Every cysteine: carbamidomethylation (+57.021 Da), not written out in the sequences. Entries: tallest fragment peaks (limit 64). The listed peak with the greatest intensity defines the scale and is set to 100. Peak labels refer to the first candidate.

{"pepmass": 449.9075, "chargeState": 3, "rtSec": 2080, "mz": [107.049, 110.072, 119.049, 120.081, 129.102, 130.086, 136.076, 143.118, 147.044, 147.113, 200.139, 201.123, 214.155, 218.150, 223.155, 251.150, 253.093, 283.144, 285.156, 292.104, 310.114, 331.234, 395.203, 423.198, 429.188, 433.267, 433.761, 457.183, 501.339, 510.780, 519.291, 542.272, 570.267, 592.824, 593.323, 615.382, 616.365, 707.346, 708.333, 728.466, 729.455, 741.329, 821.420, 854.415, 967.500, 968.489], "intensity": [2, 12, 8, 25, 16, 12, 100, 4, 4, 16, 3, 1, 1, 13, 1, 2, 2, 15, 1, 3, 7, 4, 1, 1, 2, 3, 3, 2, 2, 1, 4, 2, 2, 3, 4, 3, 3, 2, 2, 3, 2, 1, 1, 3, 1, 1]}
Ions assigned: y(1) +K (147.113); y(2) +A (218.150); y(3) +L (331.234); y(5) +GL (501.339); y(6) +N (615.382); y(7) +L (728.466); y(8)^2 +H (433.267); y(10)^2 +GD (519.291); y(11)^2 +F (592.824); y(1)-H2O (129.102); y(1)-NH3 (130.086); y(2)-H2O (200.139); y(2)-NH3 (201.123); y(10)-NH3^2 (510.780); a(2) (283.144); int HL-CO (223.155); int HL (251.150); int DH (253.093); int LNG (285.156); int GDH (310.114); int GDHL (423.198); int FGDH (457.183); immonium H (110.072); immonium F (120.081); immonium Y (136.076); y(11)^2 M+1 (593.323)
Suggested sequence: YFGDHLNGLLAK - 99%
Mods: none
Theoretical neutral mass: 1346.6983 Da
Share of listed intensity explained: 84%
Cleavages seen: 9 of 11
Species: Acetivibrio thermocellus
Observed mass: 1346.701 Da
Order taken from the database: G3-D4, G8-L9

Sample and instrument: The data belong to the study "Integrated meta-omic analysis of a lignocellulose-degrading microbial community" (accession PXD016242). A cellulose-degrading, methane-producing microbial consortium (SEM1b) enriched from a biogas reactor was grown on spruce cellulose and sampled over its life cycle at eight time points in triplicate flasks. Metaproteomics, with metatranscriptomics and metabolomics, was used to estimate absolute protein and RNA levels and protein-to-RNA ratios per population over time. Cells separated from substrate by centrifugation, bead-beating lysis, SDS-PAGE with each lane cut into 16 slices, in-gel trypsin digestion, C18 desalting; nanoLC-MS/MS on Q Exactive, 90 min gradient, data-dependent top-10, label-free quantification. Sample details: organism: SEM1b microbial consortium (Ruminiclostridium thermocellum, Coprothermobacter proteolyticus, Methanothermobacter thermautotrophicus and others); material: cells from culture; medium: spruce cellulose medium; time: 23 h. The enzyme used for digestion was trypsin. The measurements used Q Exactive as the mass spectrometer and HCD for fragmentation.